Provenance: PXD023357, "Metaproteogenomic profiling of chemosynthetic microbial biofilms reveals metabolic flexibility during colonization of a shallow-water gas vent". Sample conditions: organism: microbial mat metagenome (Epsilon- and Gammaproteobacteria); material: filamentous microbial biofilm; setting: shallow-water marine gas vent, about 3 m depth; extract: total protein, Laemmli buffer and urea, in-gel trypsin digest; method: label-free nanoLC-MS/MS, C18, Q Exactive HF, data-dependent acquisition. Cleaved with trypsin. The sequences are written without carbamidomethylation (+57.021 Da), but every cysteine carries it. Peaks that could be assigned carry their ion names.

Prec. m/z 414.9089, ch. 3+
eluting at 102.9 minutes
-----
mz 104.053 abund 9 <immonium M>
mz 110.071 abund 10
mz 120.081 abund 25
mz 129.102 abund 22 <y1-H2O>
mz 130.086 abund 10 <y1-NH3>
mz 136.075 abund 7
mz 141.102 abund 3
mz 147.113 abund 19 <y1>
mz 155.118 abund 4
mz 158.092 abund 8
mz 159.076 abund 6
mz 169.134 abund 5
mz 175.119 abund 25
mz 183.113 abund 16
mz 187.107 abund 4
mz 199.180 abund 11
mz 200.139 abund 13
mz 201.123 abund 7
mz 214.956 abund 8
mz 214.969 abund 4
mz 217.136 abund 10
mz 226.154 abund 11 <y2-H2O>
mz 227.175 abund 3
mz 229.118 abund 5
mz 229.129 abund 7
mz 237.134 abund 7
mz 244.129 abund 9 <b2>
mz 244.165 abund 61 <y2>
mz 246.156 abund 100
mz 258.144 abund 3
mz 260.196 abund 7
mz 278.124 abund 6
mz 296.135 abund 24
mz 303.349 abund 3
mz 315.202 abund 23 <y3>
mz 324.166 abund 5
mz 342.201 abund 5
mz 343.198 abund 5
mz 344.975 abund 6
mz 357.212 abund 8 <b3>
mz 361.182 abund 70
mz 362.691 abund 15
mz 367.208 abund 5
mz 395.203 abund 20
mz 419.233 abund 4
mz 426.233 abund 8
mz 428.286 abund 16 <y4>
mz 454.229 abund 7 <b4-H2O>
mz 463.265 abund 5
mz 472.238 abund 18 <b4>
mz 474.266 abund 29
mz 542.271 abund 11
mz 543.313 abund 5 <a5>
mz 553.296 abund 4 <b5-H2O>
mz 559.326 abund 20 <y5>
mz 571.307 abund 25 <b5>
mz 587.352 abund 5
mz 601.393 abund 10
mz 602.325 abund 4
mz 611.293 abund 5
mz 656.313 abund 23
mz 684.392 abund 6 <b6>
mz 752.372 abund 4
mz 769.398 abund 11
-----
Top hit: KDLDVIMIAPK (high)
Elemental formula: C56H99N13O16S; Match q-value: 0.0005; Observed mass: 1241.705 Da; Order not shown by the fragments: K1-D2